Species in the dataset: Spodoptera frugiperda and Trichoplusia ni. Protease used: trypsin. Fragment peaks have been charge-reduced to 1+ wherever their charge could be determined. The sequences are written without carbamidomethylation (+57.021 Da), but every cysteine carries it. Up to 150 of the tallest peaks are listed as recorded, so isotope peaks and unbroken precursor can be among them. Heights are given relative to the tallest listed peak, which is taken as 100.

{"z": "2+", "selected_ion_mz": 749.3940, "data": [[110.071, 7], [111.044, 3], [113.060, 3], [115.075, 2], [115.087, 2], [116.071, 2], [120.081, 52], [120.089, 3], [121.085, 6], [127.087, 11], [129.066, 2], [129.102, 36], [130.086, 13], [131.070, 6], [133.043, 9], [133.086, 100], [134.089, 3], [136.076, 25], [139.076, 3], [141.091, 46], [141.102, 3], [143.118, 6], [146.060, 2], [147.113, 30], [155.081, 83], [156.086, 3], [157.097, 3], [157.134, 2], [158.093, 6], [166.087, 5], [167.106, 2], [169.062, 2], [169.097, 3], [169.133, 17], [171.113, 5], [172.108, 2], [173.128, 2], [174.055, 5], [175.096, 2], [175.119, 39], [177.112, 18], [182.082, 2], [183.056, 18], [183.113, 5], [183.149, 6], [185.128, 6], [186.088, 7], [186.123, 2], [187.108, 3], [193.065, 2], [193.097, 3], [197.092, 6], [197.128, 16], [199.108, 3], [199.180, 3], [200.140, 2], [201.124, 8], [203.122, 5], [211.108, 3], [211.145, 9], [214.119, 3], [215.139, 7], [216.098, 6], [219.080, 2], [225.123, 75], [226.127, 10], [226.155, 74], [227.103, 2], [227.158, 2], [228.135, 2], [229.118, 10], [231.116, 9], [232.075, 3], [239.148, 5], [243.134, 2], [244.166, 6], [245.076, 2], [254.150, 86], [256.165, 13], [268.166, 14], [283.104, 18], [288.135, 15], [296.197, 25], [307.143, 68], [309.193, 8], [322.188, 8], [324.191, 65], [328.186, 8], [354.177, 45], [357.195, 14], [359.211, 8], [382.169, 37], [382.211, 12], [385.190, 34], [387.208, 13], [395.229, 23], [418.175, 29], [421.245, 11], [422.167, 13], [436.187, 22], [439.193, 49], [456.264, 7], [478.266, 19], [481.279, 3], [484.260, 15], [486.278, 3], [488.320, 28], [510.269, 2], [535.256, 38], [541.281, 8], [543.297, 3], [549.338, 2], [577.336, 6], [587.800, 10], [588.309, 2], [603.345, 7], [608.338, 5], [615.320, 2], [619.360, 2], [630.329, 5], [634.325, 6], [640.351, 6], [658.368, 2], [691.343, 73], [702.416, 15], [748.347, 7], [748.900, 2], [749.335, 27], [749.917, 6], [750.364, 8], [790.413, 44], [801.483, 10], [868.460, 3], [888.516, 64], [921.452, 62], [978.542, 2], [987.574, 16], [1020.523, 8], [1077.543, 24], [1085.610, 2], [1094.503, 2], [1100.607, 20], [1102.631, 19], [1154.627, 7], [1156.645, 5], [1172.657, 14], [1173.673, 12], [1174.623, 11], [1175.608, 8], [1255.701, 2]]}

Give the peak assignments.
129.102 (y(1)-H2O), 130.086 (y(1)-NH3), 133.043 (immonium C(cam)), 147.113 (y(1)), 183.113 (a(2)), 193.097 (b(2)-H2O), 211.108 (b(2)), 254.150 (internal PGV), 256.165 (internal VGV), 268.166 (internal LPG), 288.135 (internal GVM), 296.197 (a(3)), 307.143 (y(2)), 324.191 (b(3)), 328.186 (internal VVE), 385.190 (internal PGVM), 387.208 (internal GVMV), 418.175 (y(3)-H2O), 421.245 (b(4)), 436.187 (y(3)), 478.266 (b(5)), 484.260 (internal PGVMV), 535.256 (y(4)), 541.281 (internal PGVMVG), 549.338 (a(6)), 577.336 (b(6)), 587.800 (y(11)²⁺), 634.325 (y(5)), 691.343 (y(6)), 790.413 (y(7)), 921.452 (y(8)), 1020.523 (y(9)), 1077.543 (y(10)), 1174.623 (b(12)-NH3)

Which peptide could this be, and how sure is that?
[Gln->pyro-Glu]-QVLPGVMVGVVECK (very strong)

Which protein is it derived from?
Nucleoporin NUP53 (LOC118282392, A0A9R0DLH2, Spodoptera frugiperda), residues 236 to 249; number of other genes with the same peptide: 2.